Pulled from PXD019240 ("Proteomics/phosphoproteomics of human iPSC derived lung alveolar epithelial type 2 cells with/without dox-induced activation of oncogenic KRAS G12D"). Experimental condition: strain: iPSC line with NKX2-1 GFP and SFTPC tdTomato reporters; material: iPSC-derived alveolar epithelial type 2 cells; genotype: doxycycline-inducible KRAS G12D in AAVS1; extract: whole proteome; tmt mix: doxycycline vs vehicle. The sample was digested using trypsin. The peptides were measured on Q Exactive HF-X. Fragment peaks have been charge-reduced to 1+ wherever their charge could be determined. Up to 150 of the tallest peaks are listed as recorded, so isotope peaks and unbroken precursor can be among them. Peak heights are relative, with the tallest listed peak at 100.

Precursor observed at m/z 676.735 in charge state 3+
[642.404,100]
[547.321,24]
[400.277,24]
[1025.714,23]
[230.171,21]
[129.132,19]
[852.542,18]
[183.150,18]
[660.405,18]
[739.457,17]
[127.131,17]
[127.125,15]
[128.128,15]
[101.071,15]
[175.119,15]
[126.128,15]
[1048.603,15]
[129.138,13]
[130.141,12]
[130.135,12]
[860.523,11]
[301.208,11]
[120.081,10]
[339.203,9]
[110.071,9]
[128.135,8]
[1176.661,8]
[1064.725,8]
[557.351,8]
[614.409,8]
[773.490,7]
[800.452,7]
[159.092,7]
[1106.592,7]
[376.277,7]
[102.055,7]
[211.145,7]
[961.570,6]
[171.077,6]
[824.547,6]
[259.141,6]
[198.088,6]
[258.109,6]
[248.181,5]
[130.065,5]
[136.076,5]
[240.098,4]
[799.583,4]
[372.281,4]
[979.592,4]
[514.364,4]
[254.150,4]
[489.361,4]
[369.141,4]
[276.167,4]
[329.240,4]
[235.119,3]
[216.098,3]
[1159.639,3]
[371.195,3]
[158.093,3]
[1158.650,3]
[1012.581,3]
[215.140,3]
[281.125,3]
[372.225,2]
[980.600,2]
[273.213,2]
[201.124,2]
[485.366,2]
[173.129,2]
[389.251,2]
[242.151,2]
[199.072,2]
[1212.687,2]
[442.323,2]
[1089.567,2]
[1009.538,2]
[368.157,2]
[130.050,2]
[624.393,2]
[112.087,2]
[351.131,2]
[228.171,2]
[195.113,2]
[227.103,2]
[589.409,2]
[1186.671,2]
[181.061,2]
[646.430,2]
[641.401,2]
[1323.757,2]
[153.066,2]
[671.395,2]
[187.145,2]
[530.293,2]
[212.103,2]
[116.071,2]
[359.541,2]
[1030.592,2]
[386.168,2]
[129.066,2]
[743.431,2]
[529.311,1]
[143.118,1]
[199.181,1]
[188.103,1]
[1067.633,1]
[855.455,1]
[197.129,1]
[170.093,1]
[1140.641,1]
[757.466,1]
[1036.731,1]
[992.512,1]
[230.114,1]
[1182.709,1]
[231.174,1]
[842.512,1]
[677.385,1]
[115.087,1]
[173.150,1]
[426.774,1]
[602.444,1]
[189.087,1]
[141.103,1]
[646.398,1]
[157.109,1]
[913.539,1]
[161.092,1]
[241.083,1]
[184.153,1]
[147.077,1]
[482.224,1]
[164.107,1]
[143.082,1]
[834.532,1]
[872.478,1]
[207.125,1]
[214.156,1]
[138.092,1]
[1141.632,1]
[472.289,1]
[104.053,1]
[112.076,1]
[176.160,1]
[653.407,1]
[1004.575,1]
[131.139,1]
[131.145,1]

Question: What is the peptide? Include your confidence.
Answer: [TMT6plex]-AVLEPIQSTSLIGTLTR - very high, 99%

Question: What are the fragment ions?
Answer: imm. Q 101.071, imm. E 102.055, imm. R-NH3 112.087, reporter 126.128, reporter 127.125, reporter 127.131, reporter 128.128, reporter 128.135, reporter 129.132, reporter 129.138, reporter 130.135, reporter 130.141, reporter 131.139, reporter 131.145, y(1)-H2O 157.109, y(1)-NH3 158.093, int ST-CO 161.092, int ST-H2O 171.077, int SL-CO 173.129, y(1) 175.119, int PI-CO 183.150, int PI-CO iso1 184.153, int TL-CO 187.145, int QS-CO 188.103, int ST 189.087, int TL-H2O 197.129, int QS-H2O 198.088, int SL 201.124, int PI 211.145, int IQ-CO 214.156, int TL 215.140, int QS 216.098, int EP 227.103, intact tag 230.171, intact tag iso1 231.174, int IQ 242.151, y(2)-NH3 259.141, a(1) 273.213, y(2) 276.167, b(1) 301.208, int PIQ 339.203, y(3)-NH3 372.225, a(2) 372.281, y(3) 389.251, b(2) 400.277, y(4)-H2O 472.289, a(3) 485.366, y(5)-H2O 529.311, y(5)-NH3 530.293, y(5) 547.321, a(4) 614.409, b(4)-H2O 624.393, b(4) 642.404, y(6) 660.405, b(5) 739.457, y(7) 773.490, a(6) 824.547, b(6)-H2O 834.532, y(8)-H2O 842.512, b(6) 852.542, y(8) 860.523, y(9) 961.570, y(10)-H2O 1030.592, y(10) 1048.603, b(8) 1067.633, y(11)-H2O 1158.650, y(11)-NH3 1159.639, y(11) 1176.661